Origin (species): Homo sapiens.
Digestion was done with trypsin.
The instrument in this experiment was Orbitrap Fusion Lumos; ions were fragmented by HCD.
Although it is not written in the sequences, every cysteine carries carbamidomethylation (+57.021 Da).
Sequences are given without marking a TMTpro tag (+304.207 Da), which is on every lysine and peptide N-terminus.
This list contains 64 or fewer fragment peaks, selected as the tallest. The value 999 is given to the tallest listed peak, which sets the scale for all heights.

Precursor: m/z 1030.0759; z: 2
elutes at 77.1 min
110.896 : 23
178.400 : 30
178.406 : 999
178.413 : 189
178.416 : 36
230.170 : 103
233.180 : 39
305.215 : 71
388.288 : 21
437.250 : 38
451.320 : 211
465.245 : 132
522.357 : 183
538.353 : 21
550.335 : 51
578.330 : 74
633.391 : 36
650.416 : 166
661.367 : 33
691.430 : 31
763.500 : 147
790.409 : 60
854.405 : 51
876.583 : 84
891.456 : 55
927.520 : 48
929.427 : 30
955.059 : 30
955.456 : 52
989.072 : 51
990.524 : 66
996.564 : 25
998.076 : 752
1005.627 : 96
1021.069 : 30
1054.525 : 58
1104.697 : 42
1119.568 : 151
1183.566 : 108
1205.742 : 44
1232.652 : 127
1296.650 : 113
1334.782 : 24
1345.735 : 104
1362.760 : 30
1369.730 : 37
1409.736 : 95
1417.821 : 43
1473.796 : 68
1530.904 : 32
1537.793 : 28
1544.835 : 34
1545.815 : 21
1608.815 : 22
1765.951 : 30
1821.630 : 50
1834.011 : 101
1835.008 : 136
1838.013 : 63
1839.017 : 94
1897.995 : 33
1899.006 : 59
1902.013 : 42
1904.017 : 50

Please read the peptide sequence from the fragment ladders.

Neutral precursor mass: 2058.137 Da, from m/z 1030.0759 at charge 2+.

y-ion ladder, read starting at the C-terminus, from H2O plus a proton (19.018):
y1 451.320: +432.302 = K(+304.21)
y2 522.357: +71.037 = A
y3 650.416: +128.059 = Q
y4 763.500: +113.084 = L/I
y5 876.583: +113.083 = L/I
y6 1005.627: +129.044 = E
y7 1104.697: +99.070 = V
y8 1205.742: +101.045 = T
y9 1334.782: +129.040 = E
What remains between the final y ion and the whole peptide (MH+)? 724.36 = a gap that this step does not resolve

b-ion ladder, read starting at the N-terminus, from a single proton (1.007):
b1 465.245: +464.238 = C(+57.02) with the terminal +304.21
b2 578.330: +113.085 = L/I
b4 854.405: +276.075 = possibly E + M(+15.99)
b5 955.456: +101.051 = T
b6 1054.525: +99.069 = V
b7 1183.566: +129.041 = E
b8 1296.650: +113.084 = L/I
b9 1409.736: +113.086 = L/I
b10 1537.793: +128.057 = Q
The gap from the last b ion to the whole peptide (MH+, less water) is 503.34, which corresponds to possibly A + K(+304.21)

Across the two ladders, b 578.330 to the complement of y 1334.782: 147.04 = M(+15.99)

Result: CLM[+15.9949]ETVELLQAK, 2058.135 Da (calculated). The mass differences alone cannot distinguish L from I.

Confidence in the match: firm
Peak assignments: 998.076 precursor-64^2+; 451.320 y1; 522.357 y2; 650.416 y3; 1119.568 b7-64; 763.500 y4; 465.245 b1; 1232.652 b8-64; 1296.650 b8; 1183.566 b7; 1345.735 b9-64; 1005.627 y6; 1409.736 b9; 876.583 y5; 578.330 b2; 305.215 intact tag; 1473.796 b10-64; 990.524 b6-64; 790.409 b4-64; 1054.525 b6; 891.456 b5-64; 955.456 b5; 550.335 a2; 854.405 b4; 1205.742 y8; 1417.821 y10-64; 1104.697 y7; 437.250 a1; 633.391 y3-17; 1544.835 b11-64; 661.367 b3-64; 1530.904 y11-64; 1021.069 precursor-18^2+; 1537.793 b10; 1334.782 y9